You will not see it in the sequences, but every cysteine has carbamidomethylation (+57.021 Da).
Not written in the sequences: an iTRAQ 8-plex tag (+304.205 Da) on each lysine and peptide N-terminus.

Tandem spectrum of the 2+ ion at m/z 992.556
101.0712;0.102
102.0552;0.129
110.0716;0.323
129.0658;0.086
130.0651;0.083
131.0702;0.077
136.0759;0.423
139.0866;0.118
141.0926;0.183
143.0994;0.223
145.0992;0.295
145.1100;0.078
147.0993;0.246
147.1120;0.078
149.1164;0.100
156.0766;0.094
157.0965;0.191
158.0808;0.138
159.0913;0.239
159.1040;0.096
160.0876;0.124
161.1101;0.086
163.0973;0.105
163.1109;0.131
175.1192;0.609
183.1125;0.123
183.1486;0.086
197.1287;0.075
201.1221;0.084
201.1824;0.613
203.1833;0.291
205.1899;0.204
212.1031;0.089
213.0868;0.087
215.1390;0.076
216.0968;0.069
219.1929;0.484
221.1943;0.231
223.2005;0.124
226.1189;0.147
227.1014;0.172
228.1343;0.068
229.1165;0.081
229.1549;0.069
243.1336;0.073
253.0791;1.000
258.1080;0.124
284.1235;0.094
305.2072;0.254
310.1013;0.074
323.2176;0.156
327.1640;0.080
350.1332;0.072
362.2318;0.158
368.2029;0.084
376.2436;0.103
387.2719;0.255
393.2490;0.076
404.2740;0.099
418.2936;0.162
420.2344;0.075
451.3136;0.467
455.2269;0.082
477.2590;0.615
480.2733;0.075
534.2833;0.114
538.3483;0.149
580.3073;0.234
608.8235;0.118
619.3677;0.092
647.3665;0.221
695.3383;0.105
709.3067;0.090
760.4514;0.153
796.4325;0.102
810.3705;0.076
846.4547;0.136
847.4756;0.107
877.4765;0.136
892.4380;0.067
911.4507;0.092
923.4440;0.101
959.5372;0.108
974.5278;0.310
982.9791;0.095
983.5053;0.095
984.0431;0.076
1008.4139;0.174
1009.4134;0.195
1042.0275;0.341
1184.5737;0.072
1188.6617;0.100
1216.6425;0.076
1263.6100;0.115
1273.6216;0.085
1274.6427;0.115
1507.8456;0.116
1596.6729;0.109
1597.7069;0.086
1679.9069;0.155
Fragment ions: 451.3136 (y1) | 538.3483 (y2) | 796.4325 (y4) | 911.4507 (y5) | 1507.8456 (y11) | 362.2318 (b1) | 477.2590 (b2) | 534.2833 (b3) | 647.3665 (b4) | 760.4514 (b5) | 847.4756 (b6) | 1188.6617 (b9) | 619.3677 (a4) | 984.0431 (prec-17^2+) | 102.0552 (imm(E))
Interpretation: GN(+0.98)GIISLLDEESK
Estimated confidence: secure
Chemical formula: C72[13C]14H146N20[15N]2O30 | Matched intensity: 17% | Bond coverage: 10 of 12 | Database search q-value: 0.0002 | Measured neutral mass: 1983.097 Da | Stretches of unproven order: none

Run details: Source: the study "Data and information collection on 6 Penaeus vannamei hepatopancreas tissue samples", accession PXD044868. The origin of the sample is Penaeus vannamei. Sample conditions: material: hepatopancreas; treatment: white spot syndrome virus infection; time: 12 h post infection. Cleavage enzyme: trypsin. Instrument | Q Exactive HF.